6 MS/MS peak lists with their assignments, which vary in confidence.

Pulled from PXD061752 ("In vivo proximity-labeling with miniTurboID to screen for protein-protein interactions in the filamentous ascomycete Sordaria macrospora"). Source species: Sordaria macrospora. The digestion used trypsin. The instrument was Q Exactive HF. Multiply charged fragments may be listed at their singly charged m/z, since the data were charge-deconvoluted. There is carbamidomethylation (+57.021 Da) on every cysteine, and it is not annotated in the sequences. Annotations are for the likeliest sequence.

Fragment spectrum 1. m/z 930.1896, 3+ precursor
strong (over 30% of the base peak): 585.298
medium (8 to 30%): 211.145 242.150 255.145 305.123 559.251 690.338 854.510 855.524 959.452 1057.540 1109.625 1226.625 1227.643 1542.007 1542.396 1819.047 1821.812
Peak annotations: y(5) (585.298); y(10) (1226.625); b(2) +IP (211.145); b(8) (854.510); b(11) +PSA (1109.625); y(2)-NH3 (255.145); int. LQ (242.150)
Putative peptide: IPALLQAFPSAIQLVGIWWVPESPR
Estimated probability: 60%
Close rivals: none in contention

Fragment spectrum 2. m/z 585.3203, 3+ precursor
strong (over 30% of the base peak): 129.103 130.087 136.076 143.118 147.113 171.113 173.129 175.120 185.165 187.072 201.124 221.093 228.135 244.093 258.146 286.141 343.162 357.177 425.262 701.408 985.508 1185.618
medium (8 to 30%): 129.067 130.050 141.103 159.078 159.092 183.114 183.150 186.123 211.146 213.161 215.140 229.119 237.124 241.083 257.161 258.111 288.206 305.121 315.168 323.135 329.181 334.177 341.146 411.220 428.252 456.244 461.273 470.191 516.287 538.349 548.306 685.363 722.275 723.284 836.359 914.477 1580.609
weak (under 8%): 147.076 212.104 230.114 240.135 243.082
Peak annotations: y(1) +K (147.113); y(4) +SVQ (461.273); y(5) +S (548.306); y(6) +H (685.363); y(8) +TQ (914.477); y(9) +A (985.508); y(11) +SI (1185.618); b(2) +LG (171.113); b(3) +G (228.135); b(4) +E (357.177); b(5) +V (456.244); y(1)-H2O (129.103); y(1)-NH3 (130.087); y(2)-H2O (257.161); y(2)-NH3 (258.146); y(6)-H2O(2+) (334.177); a(2) (143.118); a(4) (329.181); a(5) (428.252); int. GGE (244.093); int. GEV (286.141); int. SVQ (315.168); int. GGEV (343.162)
Putative peptide: LGGEVISIATQHSSVQK
Estimated probability: 99%
Close rivals: none in contention
Modifications: none
Chemical formula: C75H128N22O26
Calculated monoisotopic mass: 1752.9370 Da
Error: +1.2 ppm
Matched intensity: 46%
Backbone bonds with an ion: 11 of 16
Organism: Sordaria macrospora
Residues whose order the peaks leave open: L1-G2, S7-I8, T10-Q11, S14-Q16

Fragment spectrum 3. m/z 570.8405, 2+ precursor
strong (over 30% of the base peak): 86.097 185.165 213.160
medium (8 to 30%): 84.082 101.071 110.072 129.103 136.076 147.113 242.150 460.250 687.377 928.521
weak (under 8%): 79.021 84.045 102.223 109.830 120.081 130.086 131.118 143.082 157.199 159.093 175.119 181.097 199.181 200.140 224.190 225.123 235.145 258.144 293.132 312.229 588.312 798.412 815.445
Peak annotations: y(1) +K (147.113); y(4) +GQQ (460.250); y(5) +Q (588.312); y(6) +V (687.377); y(7) +Q (815.445); y(8) +L (928.521); b(2) +VI (213.160); y(1)-H2O (129.103); y(1)-NH3 (130.086); y(2)-NH3 (258.144); y(7)-NH3 (798.412); a(2) (185.165); int. LQ (242.150); immonium Q-NH3 (84.045); immonium K-NH3 (84.082); immonium L/I (86.097); immonium Q (101.071)
Putative peptide: VILQVQGQQK
Estimated probability: 99%
Close rivals: none in contention
Modifications: none
Chemical formula: C50H89N15O15
Calculated monoisotopic mass: 1139.6663 Da
Error: +0.2 ppm
Matched intensity: 81%
Backbone bonds with an ion: 6 of 9
Organism: Sordaria macrospora
Residues whose order the peaks leave open: V1-I2, G7-Q9

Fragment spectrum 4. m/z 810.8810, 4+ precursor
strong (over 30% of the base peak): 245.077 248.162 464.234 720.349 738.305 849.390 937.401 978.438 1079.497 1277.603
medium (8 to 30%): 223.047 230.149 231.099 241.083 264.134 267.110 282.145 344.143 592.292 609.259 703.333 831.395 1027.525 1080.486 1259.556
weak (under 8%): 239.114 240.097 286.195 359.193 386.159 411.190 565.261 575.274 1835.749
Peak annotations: y(2) +TK (248.162); y(4) +SE (464.234); y(5) +Q (592.292); y(6) +Q (720.349); y(7) +E (849.390); y(8) +E (978.438); y(9) +T (1079.497); y(11) +PT (1277.603); y(12)(2+) +Q (703.333); b(2) +DE (245.077); b(3) +V (344.143); b(5) +QH (609.259); b(6) +E (738.305); b(8) +AQ (937.401); y(2)-H2O (230.149); y(3)-H2O (359.193); y(5)-NH3 (575.274); y(7)-H2O (831.395); y(11)-H2O (1259.556); int. TE (231.099); int. HT (239.114); int. HE (267.110)
Putative peptide: DEVQHEAQPVVEHHTVQPTTEEQQSETK
Estimated probability: 99%
Close rivals: none in contention
Modifications: none
Chemical formula: C135H210N40O53
Calculated monoisotopic mass: 3239.4967 Da
Error: -0.6 ppm
Matched intensity: 85%
Backbone bonds with an ion: 14 of 27
Organism: Sordaria macrospora
Residues whose order the peaks leave open: D1-E2, Q4-H5, A7-Q8, P9-V16, P18-T19, S25-E26, T27-K28

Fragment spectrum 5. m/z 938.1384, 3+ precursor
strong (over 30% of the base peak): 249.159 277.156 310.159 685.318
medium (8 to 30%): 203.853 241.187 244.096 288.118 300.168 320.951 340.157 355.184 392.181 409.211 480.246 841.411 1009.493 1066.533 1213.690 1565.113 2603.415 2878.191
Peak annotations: y(3) +FDK (409.211); y(5) +FE (685.318); y(7) +GV (841.411); y(9) +PA (1009.493); y(10) +G (1066.533); b(2) +LY (277.156); y(3)-NH3 (392.181); a(2) (249.159); int. NE (244.096); int. TDA (288.118)
Putative peptide: LYTDAINEAQTILWNGPAGVFEFDK
Estimated probability: 90%
Close rivals: none in contention
Modifications: none
Chemical formula: C130H190N30O40
Calculated monoisotopic mass: 2811.3756 Da
Error: +6.3 ppm
Matched intensity: 59%
Backbone bonds with an ion: 6 of 24
Organism: Sordaria macrospora
Residues whose order the peaks leave open: L1-Y2, T3-N15, P17-A18, G19-V20, F21-E22, F23-K25

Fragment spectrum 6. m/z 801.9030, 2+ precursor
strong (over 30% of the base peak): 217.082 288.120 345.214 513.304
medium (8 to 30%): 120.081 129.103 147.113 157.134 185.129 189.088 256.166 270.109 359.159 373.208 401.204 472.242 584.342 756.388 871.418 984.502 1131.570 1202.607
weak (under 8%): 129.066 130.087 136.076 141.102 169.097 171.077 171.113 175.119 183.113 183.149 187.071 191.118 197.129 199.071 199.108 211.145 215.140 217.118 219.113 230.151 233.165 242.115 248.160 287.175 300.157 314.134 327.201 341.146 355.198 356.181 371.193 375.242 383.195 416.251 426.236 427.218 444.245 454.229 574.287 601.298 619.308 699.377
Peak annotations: y(1) +K (147.113); y(2) +T (248.160); y(3) +P (345.214); y(4) +A (416.251); y(5) +P (513.304); y(6) +A (584.342); y(8) +GD (756.388); y(9) +D (871.418); y(10) +I (984.502); y(11) +F (1131.570); y(12) +A (1202.607); b(2) +TD (217.082); b(3) +A (288.120); b(4) +L (401.204); b(5) +A (472.242); b(6) +F (619.308); y(1)-H2O (129.103); y(1)-NH3 (130.087); y(2)-H2O (230.151); y(3)-H2O (327.201); b(2)-H2O (199.071); b(3)-H2O (270.109); b(4)-H2O (383.195); b(5)-H2O (454.229); b(6)-H2O (601.298); a(2) (189.088); a(4) (373.208); a(5) (444.245); int. AP-CO (141.102); int. AL-CO (157.134); int. AP (169.097); int. PT-CO (171.113); int. AL (185.129); int. DA (187.071); int. AF-CO (191.118); int. PT (199.108); int. AF (219.113); int. ALA (256.166); int. DAL (300.157); int. GDAP (341.146); int. DALA (371.193); immonium F (120.081)
Putative peptide: TDALAFIDGDAPAPTK
Estimated probability: 99%
Close rivals: none in contention
Modifications: none
Chemical formula: C71H111N17O25
Calculated monoisotopic mass: 1601.7937 Da
Error: -1.4 ppm
Matched intensity: 86%
Backbone bonds with an ion: 13 of 15
Organism: Sordaria macrospora
Residues whose order the peaks leave open: T1-D2, G9-D10